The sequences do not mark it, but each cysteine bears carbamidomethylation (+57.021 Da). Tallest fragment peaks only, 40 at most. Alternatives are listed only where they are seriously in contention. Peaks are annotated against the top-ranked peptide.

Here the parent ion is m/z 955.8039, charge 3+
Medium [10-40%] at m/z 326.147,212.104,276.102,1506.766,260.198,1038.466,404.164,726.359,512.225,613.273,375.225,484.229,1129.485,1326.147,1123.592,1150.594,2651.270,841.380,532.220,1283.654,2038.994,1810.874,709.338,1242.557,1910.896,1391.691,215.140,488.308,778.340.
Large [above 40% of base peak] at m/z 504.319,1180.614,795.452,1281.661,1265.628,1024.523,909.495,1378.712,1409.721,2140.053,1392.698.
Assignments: 212.104 internal PN; 215.140 b2; 260.198 y2; 326.147 internal PNN; 504.319 y4; 512.225 internal PNNW; 613.273 internal PNNWT; 709.338 b6-NH3; 726.359 b6; 795.452 y7; 909.495 y8; 1024.523 y9; 1123.592 y10; 1180.614 y11; 1281.661 y12; 1326.147 y23++; 1392.698 y13-NH3; 1409.721 y13; 2038.994 y18; 2140.053 y19; 2651.270 y23
Candidates, best first: {"LTPNNWTLDQCIQTGVDNPGHPFIK": "99%"}
Modifications: only the fixed ones; Monoisotopic mass: 2864.3916 Da; Intensity explained: 66%; Backbone bonds with an ion: 12 of 24; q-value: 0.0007; From protein: Creatine kinase S-type, mitochondrial (ckmt2a, A0A2R9YJH5); Observed mass: 2864.390 Da

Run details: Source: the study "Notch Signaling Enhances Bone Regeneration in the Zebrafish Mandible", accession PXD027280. Sample: Danio rerio. Conditions of this sample: material: regenerating mandible tissue. Cleavage enzyme: trypsin. MS used: Q Exactive HF. Charge deconvolution was applied to those fragments whose charge was readable.